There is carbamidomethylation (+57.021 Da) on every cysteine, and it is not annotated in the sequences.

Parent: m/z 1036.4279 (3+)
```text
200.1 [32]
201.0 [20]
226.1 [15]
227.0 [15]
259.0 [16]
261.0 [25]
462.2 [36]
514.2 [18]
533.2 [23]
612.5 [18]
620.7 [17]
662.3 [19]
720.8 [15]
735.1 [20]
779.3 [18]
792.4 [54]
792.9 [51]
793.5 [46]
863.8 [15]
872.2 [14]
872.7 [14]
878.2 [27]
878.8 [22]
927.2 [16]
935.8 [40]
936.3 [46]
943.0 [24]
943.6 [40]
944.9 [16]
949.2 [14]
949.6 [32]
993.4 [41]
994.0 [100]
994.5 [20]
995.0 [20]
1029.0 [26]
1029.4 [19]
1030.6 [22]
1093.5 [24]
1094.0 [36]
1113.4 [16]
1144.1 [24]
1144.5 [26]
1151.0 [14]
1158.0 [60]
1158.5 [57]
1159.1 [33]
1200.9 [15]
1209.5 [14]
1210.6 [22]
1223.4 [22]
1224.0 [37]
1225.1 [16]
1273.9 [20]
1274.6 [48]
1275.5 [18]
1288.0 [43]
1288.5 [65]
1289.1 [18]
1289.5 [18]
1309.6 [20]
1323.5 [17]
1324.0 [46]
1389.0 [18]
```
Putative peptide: (-17.03)-QMERLERENAEVDGDDDAEEMEAKAED
Reliability: strong, 90%
Competing matches: none
PTMs: cyclisation to pyroglutamate on the N-terminus
Elemental formula: C122H191N35O56S2
Error: +0.1 ppm
Share of listed intensity explained: 33%
Backbone bonds with an ion: 13 of 26
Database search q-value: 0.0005
From protein: Eukaryotic translation initiation factor 2 subunit 1 (EIF2S1, P05198)
Protein positions: 289-315
Observed mass: 3106.262 Da
Residues whose order the peaks leave open: Q1-A10, E11-V12, G14-D15, K24-A25, E26-D27
Peak identities:
```text
200.1 [32] [unassigned]
201.0 [20] [unassigned]
226.1 [15] [b2-NH3]
227.0 [15] [unassigned]
259.0 [16] [unassigned]
261.0 [25] [unassigned]
462.2 [36] [y4]
514.2 [18] [unassigned]
533.2 [23] [y5]
612.5 [18] [unassigned]
620.7 [17] [b10(2+)]
662.3 [19] [y6]
720.8 [15] [unassigned]
735.1 [20] [b12(2+)]
779.3 [18] [unassigned]
792.4 [54] [b13(2+)]
792.9 [51] [unassigned]
793.5 [46] [unassigned]
863.8 [15] [unassigned]
872.2 [14] [unassigned]
872.7 [14] [unassigned]
878.2 [27] [b15(2+)]
878.8 [22] [unassigned]
927.2 [16] [unassigned]
935.8 [40] [unassigned]
936.3 [46] [b16(2+)]
943.0 [24] [unassigned]
943.6 [40] [unassigned]
944.9 [16] [unassigned]
949.2 [14] [b25(3+)]
949.6 [32] [unassigned]
993.4 [41] [b17(2+)]
994.0 [100] [unassigned]
994.5 [20] [unassigned]
995.0 [20] [unassigned]
1029.0 [26] [b18(2+)]
1029.4 [19] [unassigned]
1030.6 [22] [precursor-H2O(3+)]
1093.5 [24] [b19(2+)]
1094.0 [36] [unassigned]
1113.4 [16] [unassigned]
1144.1 [24] [unassigned]
1144.5 [26] [unassigned]
1151.0 [14] [unassigned]
1158.0 [60] [b20(2+)]
1158.5 [57] [unassigned]
1159.1 [33] [unassigned]
1200.9 [15] [unassigned]
1209.5 [14] [unassigned]
1210.6 [22] [unassigned]
1223.4 [22] [b21(2+) or b10-NH3]
1224.0 [37] [unassigned]
1225.1 [16] [unassigned]
1273.9 [20] [unassigned]
1274.6 [48] [unassigned]
1275.5 [18] [unassigned]
1288.0 [43] [unassigned]
1288.5 [65] [b22(2+)]
1289.1 [18] [unassigned]
1289.5 [18] [unassigned]
1309.6 [20] [unassigned]
1323.5 [17] [unassigned]
1324.0 [46] [b23(2+)]
1389.0 [18] [unassigned]
```

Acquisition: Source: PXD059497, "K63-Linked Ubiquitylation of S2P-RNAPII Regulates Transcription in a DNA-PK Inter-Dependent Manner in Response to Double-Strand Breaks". Organism: Homo sapiens. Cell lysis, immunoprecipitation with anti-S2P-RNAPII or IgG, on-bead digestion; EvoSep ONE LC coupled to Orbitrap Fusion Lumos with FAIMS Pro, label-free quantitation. The proteins were cleaved with trypsin. MS instrument: Orbitrap Fusion Lumos | fragmentation: HCD. Fragments were measured at unit resolution, so match them within 0.5 m/z.